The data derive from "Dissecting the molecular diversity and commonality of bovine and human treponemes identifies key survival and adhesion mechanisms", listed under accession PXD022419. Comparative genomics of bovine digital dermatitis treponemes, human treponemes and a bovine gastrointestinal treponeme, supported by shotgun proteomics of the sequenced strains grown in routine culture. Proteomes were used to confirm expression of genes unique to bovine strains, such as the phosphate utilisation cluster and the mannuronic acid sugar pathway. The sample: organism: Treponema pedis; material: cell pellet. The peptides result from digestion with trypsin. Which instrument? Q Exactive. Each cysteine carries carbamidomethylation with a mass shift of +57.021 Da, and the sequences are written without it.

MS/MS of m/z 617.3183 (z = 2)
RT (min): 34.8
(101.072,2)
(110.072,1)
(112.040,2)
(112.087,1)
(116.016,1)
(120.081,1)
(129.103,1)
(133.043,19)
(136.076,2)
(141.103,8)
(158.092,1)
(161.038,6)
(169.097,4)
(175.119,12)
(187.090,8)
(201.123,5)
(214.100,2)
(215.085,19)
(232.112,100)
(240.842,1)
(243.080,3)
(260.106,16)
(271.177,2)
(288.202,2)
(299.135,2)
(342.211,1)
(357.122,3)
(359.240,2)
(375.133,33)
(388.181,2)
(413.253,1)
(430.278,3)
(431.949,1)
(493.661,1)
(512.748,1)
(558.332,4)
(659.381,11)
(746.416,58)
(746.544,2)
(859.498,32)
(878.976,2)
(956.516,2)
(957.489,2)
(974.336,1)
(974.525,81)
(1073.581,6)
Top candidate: CVDISTQAAIR
How sure: toss-up
Alternatives: CVDISTQAALR, toss-up
Observed mass: 1232.622 Da
Annotation, assuming the first: 101.072 (Q immonium) | 112.087 (R-NH3 immonium) | 133.043 (a1) | 158.092 (y1-NH3) | 175.119 (y1) | 201.123 (internal IS) | 232.112 (a2) | 260.106 (b2) | 271.177 (y2-NH3) | 288.202 (y2) | 342.211 (y3-NH3) | 357.122 (b3-H2O) | 359.240 (y3) | 375.133 (b3) | 388.181 (internal STQA) | 413.253 (y4-NH3) | 430.278 (y4) | 558.332 (y5) | 659.381 (y6) | 746.416 (y7) | 859.498 (y8) | 956.516 (y9-H2O) | 957.489 (y9-NH3) | 974.525 (y9) | 1073.581 (y10)